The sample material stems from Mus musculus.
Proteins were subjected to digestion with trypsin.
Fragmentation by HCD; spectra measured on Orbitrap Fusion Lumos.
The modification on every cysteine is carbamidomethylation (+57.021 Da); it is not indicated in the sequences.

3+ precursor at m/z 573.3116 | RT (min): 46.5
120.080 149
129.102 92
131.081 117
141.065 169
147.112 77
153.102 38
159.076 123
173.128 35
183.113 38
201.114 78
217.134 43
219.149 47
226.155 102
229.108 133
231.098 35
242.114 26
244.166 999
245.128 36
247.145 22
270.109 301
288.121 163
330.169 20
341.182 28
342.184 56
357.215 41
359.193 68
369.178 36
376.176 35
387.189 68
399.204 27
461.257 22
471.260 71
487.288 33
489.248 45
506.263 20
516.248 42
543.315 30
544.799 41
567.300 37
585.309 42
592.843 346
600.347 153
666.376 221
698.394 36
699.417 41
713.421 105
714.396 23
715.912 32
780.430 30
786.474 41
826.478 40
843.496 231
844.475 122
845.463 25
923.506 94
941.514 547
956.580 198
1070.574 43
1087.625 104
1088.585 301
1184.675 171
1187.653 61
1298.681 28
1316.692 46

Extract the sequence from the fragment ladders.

For precursor m/z 573.3116 and charge 3+: neutral mass 1716.913 Da.

y ladder from the C-terminus, baseline water + proton = 19.018:
y1 147.112: +128.094 = K
y2 244.166: +97.054 = P
y3 359.193: +115.027 = D
y4 487.288: +128.095 = K
y? 786.474: +299.186 = residues left unassigned
y? 843.496: +57.022 = G
y? 956.580: +113.084 = L/I
y? 1087.625: +131.045 = M
y? 1184.675: +97.050 = P
Remaining mass between the last y ion and MH+: 533.25 = residues left unassigned

From a start of one proton (1.007), the b ions read from the N-terminal end:
b2 159.076: +158.069 = a gap that fits A + S, or G + T (order open)
b3 288.121: +129.045 = E
b4 387.189: +99.068 = V

Joining the ladders at b 387.189 and y 1184.675: 147.06 = F

That gives [158.069 Da]EVFPMLG[299.186 Da]KDPK; these steps do not settle the rest. L = Leu or Ile.

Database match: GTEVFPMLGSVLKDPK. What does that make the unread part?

- GT: calculated 158.069, observed 158.069
- SVL: calculated 299.185, observed 299.186
Peptide mass: 1716.912 Da (calculated).

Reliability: confident
Peaks accounted for:
147.112: y1+
244.166: y2+
359.193: y3+
487.288: y4+
786.474: y7+
843.496: y8+
956.580: y9+
1087.625: y10+
1184.675: y11+
592.843: y11++
666.376: y12++
715.912: y13++
780.430: y14++
159.076: b2+
288.121: b3+
387.189: b4+
129.102: y1-H2O+
226.155: y2-H2O+
341.182: y3-H2O+
826.478: y8-NH3+
141.065: b2-H2O+
270.109: b3-H2O+
369.178: b4-H2O+
516.248: b5-H2O+
131.081: a2+
217.134: FP-CO internal
219.149: VF-CO internal
231.098: TE internal
245.128: FP internal
247.145: VF internal
330.169: TEV internal
342.184: PML internal
357.215: LKD internal
399.204: PMLG internal
585.309: PMLGSV internal
120.080: imm(F)